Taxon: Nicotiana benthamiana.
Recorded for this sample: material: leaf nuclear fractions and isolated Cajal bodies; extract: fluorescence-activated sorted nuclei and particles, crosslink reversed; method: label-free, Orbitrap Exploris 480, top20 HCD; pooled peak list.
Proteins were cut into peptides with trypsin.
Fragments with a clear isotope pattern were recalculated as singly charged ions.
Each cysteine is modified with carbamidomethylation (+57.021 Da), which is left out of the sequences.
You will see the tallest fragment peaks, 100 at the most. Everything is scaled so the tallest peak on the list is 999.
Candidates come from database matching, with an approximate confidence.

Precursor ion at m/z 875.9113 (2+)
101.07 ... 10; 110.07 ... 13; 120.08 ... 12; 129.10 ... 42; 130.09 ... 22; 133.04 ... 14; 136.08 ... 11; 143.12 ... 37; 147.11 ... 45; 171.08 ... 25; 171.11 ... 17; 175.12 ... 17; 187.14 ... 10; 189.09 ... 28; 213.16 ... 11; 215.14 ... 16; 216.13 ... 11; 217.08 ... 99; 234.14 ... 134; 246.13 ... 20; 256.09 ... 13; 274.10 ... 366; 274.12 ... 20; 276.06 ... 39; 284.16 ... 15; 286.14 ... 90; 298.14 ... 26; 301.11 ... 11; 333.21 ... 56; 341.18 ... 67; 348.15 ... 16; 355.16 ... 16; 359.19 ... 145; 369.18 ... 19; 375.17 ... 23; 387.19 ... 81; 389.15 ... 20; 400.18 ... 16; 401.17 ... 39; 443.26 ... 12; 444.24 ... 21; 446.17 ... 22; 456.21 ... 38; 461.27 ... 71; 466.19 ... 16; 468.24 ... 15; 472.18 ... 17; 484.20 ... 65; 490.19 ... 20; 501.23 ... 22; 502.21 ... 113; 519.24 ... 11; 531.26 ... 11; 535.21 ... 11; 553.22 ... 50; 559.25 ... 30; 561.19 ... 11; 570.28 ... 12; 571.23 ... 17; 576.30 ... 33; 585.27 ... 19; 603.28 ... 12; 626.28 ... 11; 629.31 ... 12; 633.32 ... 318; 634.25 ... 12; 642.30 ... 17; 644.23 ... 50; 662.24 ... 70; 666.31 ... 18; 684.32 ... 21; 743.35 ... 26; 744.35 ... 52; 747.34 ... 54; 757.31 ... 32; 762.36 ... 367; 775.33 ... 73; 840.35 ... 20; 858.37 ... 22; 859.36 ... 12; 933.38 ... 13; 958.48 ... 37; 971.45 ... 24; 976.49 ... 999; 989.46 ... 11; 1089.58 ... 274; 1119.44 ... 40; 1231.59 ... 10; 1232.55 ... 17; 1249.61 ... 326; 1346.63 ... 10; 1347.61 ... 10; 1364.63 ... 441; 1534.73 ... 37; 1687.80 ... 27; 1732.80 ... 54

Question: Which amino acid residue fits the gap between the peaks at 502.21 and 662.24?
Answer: Gap: 160.03 | Match: cysteine (C) with carbamidomethylation | Residue mass: 160.03

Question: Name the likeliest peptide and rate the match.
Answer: TDGLDCITLEGDQVSK
Confidence: firm, 99%

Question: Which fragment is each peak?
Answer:
- 101.07: immonium Q
- 129.10: y(1)-H2O
- 130.09: y(1)-NH3
- 133.04: immonium C(cam)
- 143.12: internal-GL-CO
- 147.11: y(1)
- 171.11: internal-GL
- 187.14: internal-IT-CO
- 189.09: a(2)
- 215.14: internal-IT
- 216.13: y(2)-H2O
- 217.08: b(2)
- 234.14: y(2)
- 246.13: internal-CI-CO
- 256.09: b(3)-H2O
- 274.10: b(3)
- 274.12: internal-CI
- 276.06: internal-DC
- 286.14: internal-DGL
- 301.11: internal-GDQ
- 333.21: y(3)
- 359.19: a(4)
- 369.18: b(4)-H2O
- 375.17: internal-CIT
- 387.19: b(4)
- 389.15: internal-LDC
- 400.18: internal-GDQV
- 401.17: internal-DGLD
- 443.26: y(4)-H2O
- 444.24: y(4)-NH3
- 446.17: internal-GLDC
- 461.27: y(4)
- 484.20: b(5)-H2O
- 490.19: internal-DCIT
- 502.21: b(5)
- 576.30: y(5)
- 633.32: y(6)
- 634.25: a(6)
- 644.23: b(6)-H2O
- 662.24: b(6)
- 744.35: y(7)-H2O
- 747.34: a(7)
- 757.31: b(7)-H2O
- 762.36: y(7)
- 775.33: b(7)
- 858.37: b(8)-H2O
- 958.48: y(9)-H2O
- 971.45: b(9)-H2O
- 976.49: y(9)
- 989.46: b(9)
- 1089.58: y(10)
- 1231.59: y(11)-H2O
- 1249.61: y(11)
- 1346.63: y(12)-H2O
- 1347.61: y(12)-NH3
- 1364.63: y(12)
- 1534.73: y(14)

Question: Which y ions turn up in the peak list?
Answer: y1, y2, y3, y4, y5, y6, y7, y9, y10, y11, y12 and y14.

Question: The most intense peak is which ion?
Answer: What appears at m/z 976.49 is y(9), namely the last 9 residues (TLEGDQVSK), charge 1+.

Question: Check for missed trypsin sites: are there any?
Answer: Zero missed sites.